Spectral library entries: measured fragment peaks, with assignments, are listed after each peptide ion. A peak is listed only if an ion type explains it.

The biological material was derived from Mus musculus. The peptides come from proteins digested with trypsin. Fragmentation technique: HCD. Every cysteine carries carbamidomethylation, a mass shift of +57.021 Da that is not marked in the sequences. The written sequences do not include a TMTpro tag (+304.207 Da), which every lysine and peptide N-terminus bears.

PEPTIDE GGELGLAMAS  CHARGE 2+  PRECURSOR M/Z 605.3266
143.118  15 int(LG-CO)
159.076  50 y2-H2O
171.113  12 int(LG)
175.090  66 int(AM-CO)
177.087  42 y2
203.085  74 int(AM)
242.150  11 int(GLA)
274.122  11 int(AMA)
290.117  45 y3-H2O
308.128  20 y3
520.306  13 a3
548.300  105 b3
596.325  19 precursor-H2O(2+)
643.374  11 b4-H2O
661.384  76 b4
700.395  50 b5-H2O
718.405  1000 b5
803.495  48 a6
813.480  14 b6-H2O
831.489  267 b6
874.533  14 a7
902.526  428 b7
1033.567  26 b8
Assignment confidence: 99%

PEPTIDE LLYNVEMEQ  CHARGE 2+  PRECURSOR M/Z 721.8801
136.076  296 imm Y
147.076  761 y1
258.108  571 y2-H2O
276.119  125 y2
305.214  116 intact tag
343.161  34 int(NVE)
389.149  37 y3-H2O
390.133  36 y3-NH3
390.303  118 a1
391.197  27 int(LYN)
407.159  81 y3
418.298  474 b1
531.383  655 b2
666.450  40 a3
694.446  400 b3
780.497  50 a4
808.489  1000 b4
879.562  71 a5
907.557  303 b5
1008.604  38 a6
1019.573  31 b6-NH3
1036.599  385 b6
1167.641  48 b7
1296.687  27 b8
Assignment confidence: 99%

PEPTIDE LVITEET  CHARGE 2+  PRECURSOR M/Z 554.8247
120.065  210 y1
197.128  110 int(IT-H2O)
215.139  18 int(IT)
231.097  767 y2-H2O
241.082  100 int(EE-H2O)
249.108  78 y2
259.092  109 int(EE)
305.214  56 intact tag
360.140  147 y3-H2O
378.150  12 y3
390.303  64 a1
418.298  366 b1
461.187  78 y4-H2O
489.372  39 a2
517.367  977 b2
545.820  150 precursor-H2O(2+)
574.271  13 y5-H2O
602.457  68 a3
630.450  1000 b3
703.503  29 a4
713.488  438 b4-H2O
731.498  540 b4
832.547  81 a5
842.530  190 b5-H2O
860.541  637 b5
961.589  17 a6
989.584  102 b6
Assignment confidence: 99%

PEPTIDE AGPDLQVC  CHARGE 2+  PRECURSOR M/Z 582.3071
179.048  664 y1
200.139  15 int(QV-CO)
213.087  24 int(PD)
228.134  12 int(QV)
242.150  50 int(LQ)
270.108  28 int(GPD)
278.117  322 y2
305.214  13 intact tag
376.252  118 b1
388.165  28 y3-H2O
433.274  116 b2
645.353  1000 b4
730.443  26 a5
758.438  348 b5
858.502  78 a6
886.496  582 b6
957.571  24 a7
968.537  21 b7-NH3
985.565  121 b7
Assignment confidence: 99%